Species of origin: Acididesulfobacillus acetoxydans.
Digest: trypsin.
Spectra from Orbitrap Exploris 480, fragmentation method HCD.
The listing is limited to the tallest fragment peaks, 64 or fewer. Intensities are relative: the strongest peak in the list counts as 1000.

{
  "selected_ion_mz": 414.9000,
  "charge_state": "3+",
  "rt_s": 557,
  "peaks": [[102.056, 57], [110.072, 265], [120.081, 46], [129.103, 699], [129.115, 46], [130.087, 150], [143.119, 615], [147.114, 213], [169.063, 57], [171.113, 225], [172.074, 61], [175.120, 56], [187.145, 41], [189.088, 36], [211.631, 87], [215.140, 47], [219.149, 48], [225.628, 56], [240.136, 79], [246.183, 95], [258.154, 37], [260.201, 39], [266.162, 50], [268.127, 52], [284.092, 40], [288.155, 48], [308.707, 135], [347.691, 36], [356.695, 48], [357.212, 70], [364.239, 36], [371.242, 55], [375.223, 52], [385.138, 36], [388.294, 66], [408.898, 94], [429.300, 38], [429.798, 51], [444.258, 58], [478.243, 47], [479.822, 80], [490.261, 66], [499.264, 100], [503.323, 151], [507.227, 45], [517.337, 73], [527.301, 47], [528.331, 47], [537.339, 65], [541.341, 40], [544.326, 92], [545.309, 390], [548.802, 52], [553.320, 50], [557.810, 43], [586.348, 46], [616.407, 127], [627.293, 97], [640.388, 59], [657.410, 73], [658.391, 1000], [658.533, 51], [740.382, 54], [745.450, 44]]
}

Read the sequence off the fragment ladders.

Taking the precursor at m/z 414.9000 with its charge of 3+, we get a neutral mass of 1241.678 Da.

y ladder, starting at 19.018 for water plus a proton, read from the C-terminus:
y1 147.114: +128.096 = K
y2 246.183: +99.069 = V
y3 375.223: +129.040 = E
y4 503.323: +128.100 = K
y5 616.407: +113.084 = L/I
y6 745.450: +129.043 = E
Last y -> MH+ (whole peptide): 497.24 = an unread stretch

b series, read from the N-terminus, starting from a proton (1.007):
b2 266.162: +265.155 = a gap (could be H + K, in either order)
b? 627.293: +361.131 = an unread stretch
b? 740.382: +113.089 = L/I

Between the cleavages of b 266.162 and y 745.450, by the precursor mass: 232.08 = a gap (could be M + T, in either order)

Combined: <gap 265.155><gap 232.08>ELKEVK. These steps give only the mass of each gap. L is written for L/I.

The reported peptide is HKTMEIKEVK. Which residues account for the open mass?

- HK: calculated 265.154, observed 265.155
- TM: calculated 232.088, observed 232.08
Peptide mass: 1241.680 Da (calculated).

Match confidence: strong
Assignments: 147.114: y1 +K, 246.183: y2 +V, 375.223: y3 +E, 503.323: y4 +K, 616.407: y5 +I, 308.707: y5^2, 745.450: y6 +E, 553.320: y9^2 +KTM, 266.162: b2 +HK, 627.293: b5 +TME, 740.382: b6 +I, 499.264: b8^2 +KE, 548.802: b9^2 +V, 129.103: y1-H2O, 130.087: y1-NH3, 357.212: y3-H2O, 490.261: b8-H2O^2, 408.898: p-H2O^3, 102.056: immonium E, 110.072: immonium H